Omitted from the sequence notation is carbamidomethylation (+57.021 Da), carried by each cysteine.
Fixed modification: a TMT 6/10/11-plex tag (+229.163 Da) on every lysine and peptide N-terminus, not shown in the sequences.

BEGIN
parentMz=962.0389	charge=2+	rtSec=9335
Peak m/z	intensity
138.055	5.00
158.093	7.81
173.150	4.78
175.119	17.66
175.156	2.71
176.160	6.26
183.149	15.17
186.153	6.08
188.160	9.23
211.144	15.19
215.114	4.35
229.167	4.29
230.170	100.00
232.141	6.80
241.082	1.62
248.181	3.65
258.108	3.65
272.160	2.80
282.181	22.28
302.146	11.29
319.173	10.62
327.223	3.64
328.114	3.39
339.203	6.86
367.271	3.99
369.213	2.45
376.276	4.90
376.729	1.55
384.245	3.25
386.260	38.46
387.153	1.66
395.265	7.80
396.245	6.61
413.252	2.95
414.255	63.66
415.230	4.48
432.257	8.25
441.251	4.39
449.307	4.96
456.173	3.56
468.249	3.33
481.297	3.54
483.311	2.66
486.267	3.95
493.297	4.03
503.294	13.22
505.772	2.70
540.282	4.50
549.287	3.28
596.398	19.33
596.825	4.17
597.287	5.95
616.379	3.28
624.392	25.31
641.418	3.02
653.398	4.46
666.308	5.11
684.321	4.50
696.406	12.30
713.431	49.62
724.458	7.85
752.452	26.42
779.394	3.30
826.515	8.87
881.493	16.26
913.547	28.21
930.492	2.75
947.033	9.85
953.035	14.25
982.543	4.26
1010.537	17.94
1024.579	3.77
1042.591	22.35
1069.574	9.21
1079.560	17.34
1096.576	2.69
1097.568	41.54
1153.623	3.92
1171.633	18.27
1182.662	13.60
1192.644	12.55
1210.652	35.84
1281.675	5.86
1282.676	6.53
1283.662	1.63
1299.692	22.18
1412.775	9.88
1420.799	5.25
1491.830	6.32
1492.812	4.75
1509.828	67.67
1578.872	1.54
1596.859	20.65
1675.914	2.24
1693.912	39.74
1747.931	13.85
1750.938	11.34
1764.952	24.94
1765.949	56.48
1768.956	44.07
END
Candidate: PSPIQEESIPIALSGR, probability 0.99
Elemental formula: C82[13C]4H144N21[15N]O27
Theoretical neutral mass: 1922.0676 Da
Error: -2.3 ppm
Intensity explained: 75%
Order taken from the database: none
What each peak is:
* 230.170 = intact tag
* 1509.828 = y14
* 414.255 = b2
* 713.431 = y7
* 1097.568 = b8
* 386.260 = a2
* 1210.652 = b9
* 913.547 = y9
* 752.452 = b5
* 624.392 = b4
* 1042.591 = y10
* 282.181 = int. PIA
* 1299.692 = y12
* 1596.859 = y15
* 596.398 = a4
* 1171.633 = y11
* 1010.537 = b7
* 175.119 = y1
* 1079.560 = b8-18
* 881.493 = b6
* 211.144 = int. PI
* 183.149 = int. PI-28
* 953.035 = p-18^2
* 1182.662 = a9
* 503.294 = y5
* 1192.644 = b9-18
* 696.406 = y7-17
* 302.146 = y3-17
* 319.173 = y3
* 1412.775 = y13
* 1069.574 = a8
* 826.515 = y8
* 432.257 = y4
* 724.458 = a5
* 158.093 = y1-17
* 395.265 = int. IPIA
* 339.203 = int. PIQ
* 232.141 = y2
* 396.245 = b2-18
* 1282.676 = y12-17
* 1491.830 = b12
* 597.287 = int. PIQEE
* 1281.675 = y12-18
* 1420.799 = b11
* 1492.812 = y14-17
* 684.321 = int. PIQEES
* 415.230 = y4-17
* 215.114 = y2-17
* 982.543 = a7
* 493.297 = b3-18
* 486.267 = y5-17
* 1153.623 = y11-18
* 1024.579 = y10-18
* 258.108 = int. QE
* 327.223 = b1
* 468.249 = int. PIQE
* 616.379 = y6
* 272.160 = int. ALS
* 483.311 = a3
* 387.153 = int. QEE

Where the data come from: This sample is of Homo sapiens origin. Recorded for this sample: material: lung tissue; clinical group: never-smoker lung adenocarcinoma without EGFR or ALK alteration; extract: tryptic peptides, high-pH reversed-phase fraction, global proteome; fraction: 12. The proteins had been digested by trypsin. Spectra were recorded on Q Exactive using HCD fragmentation.